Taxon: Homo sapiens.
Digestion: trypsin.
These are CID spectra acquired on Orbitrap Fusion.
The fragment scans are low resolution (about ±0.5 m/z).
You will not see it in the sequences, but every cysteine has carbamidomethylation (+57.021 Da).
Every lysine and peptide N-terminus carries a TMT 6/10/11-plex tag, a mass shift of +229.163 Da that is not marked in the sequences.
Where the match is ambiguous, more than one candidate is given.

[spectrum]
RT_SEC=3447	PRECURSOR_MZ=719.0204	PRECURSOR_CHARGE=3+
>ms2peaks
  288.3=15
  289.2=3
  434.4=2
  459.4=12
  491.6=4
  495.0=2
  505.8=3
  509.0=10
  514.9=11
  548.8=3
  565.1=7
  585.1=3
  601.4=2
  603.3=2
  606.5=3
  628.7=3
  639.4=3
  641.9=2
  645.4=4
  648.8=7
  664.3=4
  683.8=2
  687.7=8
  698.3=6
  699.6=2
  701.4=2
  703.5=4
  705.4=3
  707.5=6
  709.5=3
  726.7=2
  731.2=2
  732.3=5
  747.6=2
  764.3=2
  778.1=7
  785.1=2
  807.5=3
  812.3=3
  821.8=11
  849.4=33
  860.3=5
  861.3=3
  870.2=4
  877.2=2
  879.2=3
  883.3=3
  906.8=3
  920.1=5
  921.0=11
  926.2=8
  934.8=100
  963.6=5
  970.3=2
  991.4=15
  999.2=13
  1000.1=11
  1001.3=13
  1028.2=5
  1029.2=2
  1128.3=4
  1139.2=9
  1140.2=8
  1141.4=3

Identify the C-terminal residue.
R = arginine.

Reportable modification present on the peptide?
No, nothing to report.

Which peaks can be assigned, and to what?
288.3 = y(2) | 601.4 = y(5) | 732.3 = y(6) | 459.4 = b(2) | 603.3 = b(4) | 731.2 = b(5) | 860.3 = b(6) | 509.0 = b(7)^2+ | 821.8 = b(12)^2+ | 934.8 = b(14)^2+ | 991.4 = b(15)^2+

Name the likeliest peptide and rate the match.
NDGSQERPYFMSPELR
Confidence: 0.99

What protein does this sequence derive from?
Isoform 2 of Choline transporter-like protein 2 (SLC44A2, Q8IWA5-2), residues 678 to 693.

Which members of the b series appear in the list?
b2, b4, b5, b6, b7, b12, b14 and b15.

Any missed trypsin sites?
There are none.